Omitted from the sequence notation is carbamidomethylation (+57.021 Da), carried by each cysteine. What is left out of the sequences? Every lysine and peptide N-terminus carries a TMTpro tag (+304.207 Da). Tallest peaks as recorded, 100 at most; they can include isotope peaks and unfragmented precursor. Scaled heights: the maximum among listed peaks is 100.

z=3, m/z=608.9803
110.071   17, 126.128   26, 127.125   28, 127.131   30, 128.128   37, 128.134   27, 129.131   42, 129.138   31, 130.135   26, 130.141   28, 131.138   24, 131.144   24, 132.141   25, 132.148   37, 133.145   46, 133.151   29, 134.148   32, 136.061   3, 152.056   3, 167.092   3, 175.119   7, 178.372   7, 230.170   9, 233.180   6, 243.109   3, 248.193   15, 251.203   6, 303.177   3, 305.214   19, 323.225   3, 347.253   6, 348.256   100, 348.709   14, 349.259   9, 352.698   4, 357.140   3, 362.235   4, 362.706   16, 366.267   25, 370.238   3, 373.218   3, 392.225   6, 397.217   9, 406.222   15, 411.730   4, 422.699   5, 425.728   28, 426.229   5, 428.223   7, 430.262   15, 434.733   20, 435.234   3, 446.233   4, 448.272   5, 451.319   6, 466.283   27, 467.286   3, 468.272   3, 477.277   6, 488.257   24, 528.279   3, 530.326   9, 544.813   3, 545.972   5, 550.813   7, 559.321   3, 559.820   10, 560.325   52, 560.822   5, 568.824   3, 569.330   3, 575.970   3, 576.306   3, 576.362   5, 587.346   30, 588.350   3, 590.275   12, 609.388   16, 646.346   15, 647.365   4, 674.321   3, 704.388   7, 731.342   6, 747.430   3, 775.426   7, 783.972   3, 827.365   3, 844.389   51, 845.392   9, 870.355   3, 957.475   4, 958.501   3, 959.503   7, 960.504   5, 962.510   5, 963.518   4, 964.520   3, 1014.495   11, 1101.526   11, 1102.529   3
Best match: GPAGHSGLP[+15.9949]GADGAQGR [90%]
Modifications: oxidation on P9
Chemical formula: C69[13C]7H122N24[15N]2O26
Precursor mass error: -0.5 ppm
Cleavages seen: 11 of 16
Precursor neutral mass: 1823.919 Da
Fragment assignments:
m/z 844.389: y9
m/z 133.145: reporter
m/z 129.131: reporter
m/z 128.128: reporter
m/z 132.148: reporter
m/z 134.148: reporter
m/z 129.138: reporter
m/z 127.131: reporter
m/z 587.346: b4
m/z 133.151: reporter
m/z 127.125: reporter
m/z 130.141: reporter
m/z 425.728: b7-H2O++
m/z 128.134: reporter
m/z 126.128: reporter
m/z 130.135: reporter
m/z 132.141: reporter
m/z 131.144: reporter
m/z 131.138: reporter
m/z 488.257: y5
m/z 434.733: b7++
m/z 305.214: whole tag
m/z 110.071: immonium H
m/z 362.706: b5++
m/z 406.222: b6++
m/z 1101.526: y12
m/z 1014.495: y11
m/z 845.392: y9 M+1
m/z 530.326: b3
m/z 397.217: b6-H2O++
m/z 175.119: y1
m/z 731.342: y8
m/z 426.229: b7-H2O++ M+1
m/z 422.699: y9++
m/z 957.475: y10
m/z 362.235: b1
m/z 435.234: b7++ M+1
m/z 588.350: b4 M+1
m/z 1102.529: y12 M+1
m/z 674.321: y7
m/z 827.365: y9-NH3
m/z 357.140: int. P[+15.9949]GAD

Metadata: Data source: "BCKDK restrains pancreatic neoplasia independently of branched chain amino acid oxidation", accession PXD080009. This sample is of Mus musculus origin. Conditions of this sample: material: pancreas tissue; extract: phosphopeptide enrichment (Fe-NTA). Cleavage enzyme: trypsin. MS2 spectra: HCD, acquired on Orbitrap Fusion Lumos.